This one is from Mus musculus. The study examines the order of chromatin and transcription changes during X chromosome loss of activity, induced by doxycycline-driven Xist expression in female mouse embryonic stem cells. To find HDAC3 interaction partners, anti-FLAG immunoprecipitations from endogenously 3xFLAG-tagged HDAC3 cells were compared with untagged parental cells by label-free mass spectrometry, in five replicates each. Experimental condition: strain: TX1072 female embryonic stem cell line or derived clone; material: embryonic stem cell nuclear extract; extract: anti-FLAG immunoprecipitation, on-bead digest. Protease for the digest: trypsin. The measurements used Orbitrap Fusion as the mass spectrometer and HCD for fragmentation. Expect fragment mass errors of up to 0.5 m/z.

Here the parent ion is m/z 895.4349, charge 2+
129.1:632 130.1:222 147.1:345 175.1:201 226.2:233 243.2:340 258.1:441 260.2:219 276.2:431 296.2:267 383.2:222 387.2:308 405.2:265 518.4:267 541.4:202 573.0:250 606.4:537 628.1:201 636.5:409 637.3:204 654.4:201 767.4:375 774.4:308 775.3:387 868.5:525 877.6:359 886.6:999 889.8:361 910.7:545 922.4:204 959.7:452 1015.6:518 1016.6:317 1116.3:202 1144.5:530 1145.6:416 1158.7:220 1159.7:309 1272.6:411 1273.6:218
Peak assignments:
y1	147.1
y2	276.2
y3	405.2
y4	518.4
y6	775.3
y7	922.4
b8	868.5
b9	1015.6
b10	1144.5
b10 2+	573.0
b11	1272.6
y1-H2O	129.1
y3-H2O	387.2
b2-H2O	226.2
precursor-H2O 2+	886.6
b9 M+1	1016.6
b10 M+1	1145.6
b11 M+1	1273.6
What it could be:
- SRYSSSSLFEQLEEK - 99%
Modified residues: none | Molecular formula: C77H120N20O29 | Share of listed intensity explained: 52% | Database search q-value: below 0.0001 | Source protein: Centrosomal protein of 55 kDa (Cep55, Q8BT07) | Residues: 93-107 | Measured neutral mass: 1788.855 Da